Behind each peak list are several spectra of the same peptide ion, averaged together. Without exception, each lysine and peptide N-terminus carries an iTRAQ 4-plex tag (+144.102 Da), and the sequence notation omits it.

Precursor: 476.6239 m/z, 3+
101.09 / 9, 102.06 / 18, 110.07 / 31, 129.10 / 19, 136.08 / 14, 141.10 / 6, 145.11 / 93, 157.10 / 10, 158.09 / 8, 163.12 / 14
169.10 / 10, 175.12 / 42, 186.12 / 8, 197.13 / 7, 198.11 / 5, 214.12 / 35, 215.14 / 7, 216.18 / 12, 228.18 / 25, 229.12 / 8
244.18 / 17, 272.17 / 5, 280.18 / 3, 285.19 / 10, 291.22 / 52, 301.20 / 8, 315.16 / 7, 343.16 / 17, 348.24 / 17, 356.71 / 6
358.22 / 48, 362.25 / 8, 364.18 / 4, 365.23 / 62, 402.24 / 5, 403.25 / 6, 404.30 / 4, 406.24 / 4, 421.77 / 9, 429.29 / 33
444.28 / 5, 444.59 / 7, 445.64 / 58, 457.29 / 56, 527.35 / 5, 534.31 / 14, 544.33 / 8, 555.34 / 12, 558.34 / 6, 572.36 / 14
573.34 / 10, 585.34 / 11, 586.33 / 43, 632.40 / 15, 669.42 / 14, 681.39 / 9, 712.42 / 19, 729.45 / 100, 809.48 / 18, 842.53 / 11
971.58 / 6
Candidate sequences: {"VGGVEIPANKR": "almost certain, 99%"}
Mods: only the fixed ones | Share of listed intensity explained: 64% | Backbone bonds with an ion: 8 of 10 | Species: Arabidopsis thaliana
Fragment annotation:
- 102.06: imm(E)
- 129.10: internal GV-CO
- 141.10: internal PA-CO
- 145.11: tag ion
- 157.10: internal GV
- 158.09: y1-NH3
- 169.10: internal PA
- 175.12: y1
- 214.12: internal GGV
- 216.18: a1
- 229.12: internal VE
- 244.18: b1
- 301.20: b2
- 343.16: internal GGVE
- 356.71: y5-NH3 2+
- 358.22: b3
- 365.23: y5 2+
- 421.77: y6 2+
- 429.29: a4
- 457.29: b4
- 544.33: y3-NH3
- 555.34: internal PANK
- 558.34: a5
- 586.33: b5
- 632.40: y4
- 712.42: y5-NH3
- 729.45: y5
- 842.53: y6
- 971.58: y7

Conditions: Sample source (organism): Arabidopsis thaliana. For these spectra the fragmentation method was HCD.